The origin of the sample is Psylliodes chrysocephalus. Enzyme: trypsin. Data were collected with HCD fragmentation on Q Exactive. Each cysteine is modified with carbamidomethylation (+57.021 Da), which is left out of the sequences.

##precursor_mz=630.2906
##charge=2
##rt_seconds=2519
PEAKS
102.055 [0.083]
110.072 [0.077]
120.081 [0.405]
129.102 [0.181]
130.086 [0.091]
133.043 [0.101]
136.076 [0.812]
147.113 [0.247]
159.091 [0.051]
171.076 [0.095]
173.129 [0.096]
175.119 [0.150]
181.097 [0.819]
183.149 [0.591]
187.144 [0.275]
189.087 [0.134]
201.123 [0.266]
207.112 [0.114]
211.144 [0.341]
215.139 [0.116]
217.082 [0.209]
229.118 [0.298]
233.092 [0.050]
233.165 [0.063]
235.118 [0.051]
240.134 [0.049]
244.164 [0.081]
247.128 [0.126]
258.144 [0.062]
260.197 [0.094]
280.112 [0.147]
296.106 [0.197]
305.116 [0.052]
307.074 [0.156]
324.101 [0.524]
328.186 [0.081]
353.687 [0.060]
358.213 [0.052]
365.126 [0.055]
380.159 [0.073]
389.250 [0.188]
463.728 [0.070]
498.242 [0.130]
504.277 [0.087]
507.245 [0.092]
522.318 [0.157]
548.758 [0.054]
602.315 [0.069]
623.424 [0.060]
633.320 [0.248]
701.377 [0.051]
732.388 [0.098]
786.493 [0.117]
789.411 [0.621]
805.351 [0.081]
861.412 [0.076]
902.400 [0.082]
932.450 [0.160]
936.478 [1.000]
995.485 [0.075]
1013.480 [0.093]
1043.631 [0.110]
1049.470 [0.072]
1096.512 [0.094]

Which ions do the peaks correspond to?
936.48	y8
136.08	Imm-Y
789.41	y7
324.10	b2
120.08	Imm-F
633.32	y5
296.11	a2
389.25	y3
175.12	y1
133.04	Imm-C(cam)
732.39	y6
1096.51	y9
504.28	y4
102.06	Imm-E
365.13	int. CFG
548.76	y9++

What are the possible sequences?
YCFGVEDTLR
Est. probability: 0.99

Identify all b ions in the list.
b2.

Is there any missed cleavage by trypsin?
No site was missed.

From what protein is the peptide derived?
Eukaryotic peptide chain release factor subunit 1 (PSYICH_LOCUS9178, A0A9P0CZV7), residues 301 to 310.

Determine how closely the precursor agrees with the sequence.
The expected m/z is 630.2899, making the error +1.1 ppm.